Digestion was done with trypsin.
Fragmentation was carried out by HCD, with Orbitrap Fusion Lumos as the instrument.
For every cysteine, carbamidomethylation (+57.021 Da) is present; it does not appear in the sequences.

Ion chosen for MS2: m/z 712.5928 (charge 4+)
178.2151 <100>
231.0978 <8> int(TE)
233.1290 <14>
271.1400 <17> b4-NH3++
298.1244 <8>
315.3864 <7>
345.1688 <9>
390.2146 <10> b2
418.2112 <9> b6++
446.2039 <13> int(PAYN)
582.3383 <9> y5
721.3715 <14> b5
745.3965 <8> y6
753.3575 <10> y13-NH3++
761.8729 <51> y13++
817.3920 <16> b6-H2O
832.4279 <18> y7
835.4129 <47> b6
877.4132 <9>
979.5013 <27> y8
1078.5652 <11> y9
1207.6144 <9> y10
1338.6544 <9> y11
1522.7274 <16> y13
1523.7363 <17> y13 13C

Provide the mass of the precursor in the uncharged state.
Mass (neutral) 2846.342 Da, computed as (m/z − 1.00728) × 4.

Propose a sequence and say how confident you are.
FK(gg)PAYNPYTEPSMEVFSYHQGLK
Conf.: very high, 99%

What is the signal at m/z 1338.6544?
For m/z 1338.6544, the assignment is y11: the last 11 residues (MEVFSYHQGLK), charge 1+.

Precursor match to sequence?
The m/z calculates to 712.5916, so the error is +1.6 ppm.